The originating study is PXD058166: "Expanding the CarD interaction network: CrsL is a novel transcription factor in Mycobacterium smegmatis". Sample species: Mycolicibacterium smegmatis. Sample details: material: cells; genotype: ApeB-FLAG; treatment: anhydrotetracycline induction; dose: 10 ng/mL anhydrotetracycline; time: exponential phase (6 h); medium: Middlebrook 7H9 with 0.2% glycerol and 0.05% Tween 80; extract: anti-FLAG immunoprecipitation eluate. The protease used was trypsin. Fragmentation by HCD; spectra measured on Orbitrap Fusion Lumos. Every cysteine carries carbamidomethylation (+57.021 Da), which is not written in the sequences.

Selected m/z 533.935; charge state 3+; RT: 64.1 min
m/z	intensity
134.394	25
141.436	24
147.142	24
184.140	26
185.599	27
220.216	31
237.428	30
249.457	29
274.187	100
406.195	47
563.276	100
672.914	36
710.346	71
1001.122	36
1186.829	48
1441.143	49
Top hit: IYELLEEFSSDVR [highly likely]
Modifications: none | Chemical formula: C72H110N16O25 | Monoisotopic mass: 1598.7828 Da | Bonds covered: 4 of 12 | From protein: Fatty acid synthase (MSMEI_4637, I7GCU8) | Location: 218-230 | Observed mass: 1598.783 Da | Residues whose order the peaks leave open: I1-E3, L4-E7, S9-D11, V12-R13
Annotation: 274.19 = y2, 406.20 = b3, 563.28 = y5, 710.35 = y6